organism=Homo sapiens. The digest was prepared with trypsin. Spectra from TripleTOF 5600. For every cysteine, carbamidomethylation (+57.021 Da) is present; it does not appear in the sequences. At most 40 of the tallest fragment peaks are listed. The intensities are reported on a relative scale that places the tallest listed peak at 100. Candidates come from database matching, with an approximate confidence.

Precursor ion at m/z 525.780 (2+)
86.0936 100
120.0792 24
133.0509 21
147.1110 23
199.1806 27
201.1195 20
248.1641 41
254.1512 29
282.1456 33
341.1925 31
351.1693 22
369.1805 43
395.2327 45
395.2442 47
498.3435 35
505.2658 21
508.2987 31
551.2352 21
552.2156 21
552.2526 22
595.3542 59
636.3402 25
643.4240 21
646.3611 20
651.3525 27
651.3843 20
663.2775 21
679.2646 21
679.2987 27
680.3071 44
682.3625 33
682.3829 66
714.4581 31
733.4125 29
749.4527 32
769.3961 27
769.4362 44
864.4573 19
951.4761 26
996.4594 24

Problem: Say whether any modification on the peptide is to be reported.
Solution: Yes, the peptide bears cyclisation to pyroglutamate on the N-terminus.

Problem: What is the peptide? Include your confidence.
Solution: (-17.03)-QGLSSSIFTK
Estimated probability: 0.99

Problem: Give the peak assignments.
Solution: 86.0936 imm. L/I, 120.0792 imm. F, 147.1110 y1, 248.1641 y2, 254.1512 a3, 282.1456 b3, 351.1693 b4-H2O, 369.1805 b4, 395.2327 y3, 595.3542 y5, 682.3829 y6, 769.3961 y7

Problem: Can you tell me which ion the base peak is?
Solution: The peak at m/z 86.0936 is assigned to imm. L/I, which represents the immonium ion of leucine or isoleucine.